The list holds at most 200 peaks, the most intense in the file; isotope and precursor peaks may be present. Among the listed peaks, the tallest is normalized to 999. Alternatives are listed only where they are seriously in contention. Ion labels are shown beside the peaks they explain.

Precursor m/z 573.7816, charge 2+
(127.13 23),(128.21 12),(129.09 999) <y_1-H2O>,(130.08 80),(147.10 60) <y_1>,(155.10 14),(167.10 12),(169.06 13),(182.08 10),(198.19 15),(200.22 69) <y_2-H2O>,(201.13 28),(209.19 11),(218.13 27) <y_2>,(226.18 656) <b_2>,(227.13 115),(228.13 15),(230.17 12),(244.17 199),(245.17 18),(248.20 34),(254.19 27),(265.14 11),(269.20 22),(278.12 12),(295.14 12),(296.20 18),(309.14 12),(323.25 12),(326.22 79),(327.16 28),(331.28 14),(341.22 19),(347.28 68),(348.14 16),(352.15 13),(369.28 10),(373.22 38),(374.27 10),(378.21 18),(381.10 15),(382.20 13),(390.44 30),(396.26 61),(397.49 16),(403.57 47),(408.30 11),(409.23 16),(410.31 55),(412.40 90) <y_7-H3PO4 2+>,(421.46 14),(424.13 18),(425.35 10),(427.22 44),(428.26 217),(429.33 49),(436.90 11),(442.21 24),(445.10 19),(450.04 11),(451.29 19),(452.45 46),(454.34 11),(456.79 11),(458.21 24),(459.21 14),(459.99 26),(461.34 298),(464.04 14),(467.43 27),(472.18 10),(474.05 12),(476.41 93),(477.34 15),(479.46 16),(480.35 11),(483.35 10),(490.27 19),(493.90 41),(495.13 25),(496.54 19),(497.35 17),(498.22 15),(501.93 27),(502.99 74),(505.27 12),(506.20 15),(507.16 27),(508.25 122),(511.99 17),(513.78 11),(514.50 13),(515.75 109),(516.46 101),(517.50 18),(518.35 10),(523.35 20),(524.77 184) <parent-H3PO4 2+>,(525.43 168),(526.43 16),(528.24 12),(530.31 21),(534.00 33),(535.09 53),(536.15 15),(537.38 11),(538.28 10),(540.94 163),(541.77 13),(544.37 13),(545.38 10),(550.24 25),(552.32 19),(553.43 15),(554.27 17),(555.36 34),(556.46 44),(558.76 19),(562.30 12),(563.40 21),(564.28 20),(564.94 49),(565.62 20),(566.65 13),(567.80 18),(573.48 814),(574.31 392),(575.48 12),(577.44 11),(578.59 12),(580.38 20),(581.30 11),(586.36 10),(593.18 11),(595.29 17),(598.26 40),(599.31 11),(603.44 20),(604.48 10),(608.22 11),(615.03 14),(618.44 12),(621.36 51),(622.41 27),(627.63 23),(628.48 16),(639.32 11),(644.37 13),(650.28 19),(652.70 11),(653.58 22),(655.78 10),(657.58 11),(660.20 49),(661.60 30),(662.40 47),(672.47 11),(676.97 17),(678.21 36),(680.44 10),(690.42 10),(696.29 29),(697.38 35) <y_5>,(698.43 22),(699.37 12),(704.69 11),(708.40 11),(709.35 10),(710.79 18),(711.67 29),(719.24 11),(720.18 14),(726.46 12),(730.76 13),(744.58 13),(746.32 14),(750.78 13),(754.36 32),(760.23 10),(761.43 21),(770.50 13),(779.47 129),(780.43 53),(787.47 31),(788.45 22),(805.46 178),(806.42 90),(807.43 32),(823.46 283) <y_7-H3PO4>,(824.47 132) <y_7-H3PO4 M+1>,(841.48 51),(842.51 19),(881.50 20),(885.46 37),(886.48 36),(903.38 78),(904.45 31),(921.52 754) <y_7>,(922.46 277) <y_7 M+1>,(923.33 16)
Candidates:
- QPSHRRS(ph)AK, possible, 55%
- PQS(ph)HRRSAK, unlikely, 15%
- SHT(ph)LLSPSPK, unlikely, 10%
- QPS(ph)HRRSAK, unlikely, 10%
Measured neutral mass: 1145.549 Da

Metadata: The biological source of the sample is Homo sapiens. The sample: material: fresh frozen brain tissue; clinical group: normal brain. The measurements were made on Orbitrap Fusion Lumos. Fragment masses are of low resolution, good to about 0.5 m/z.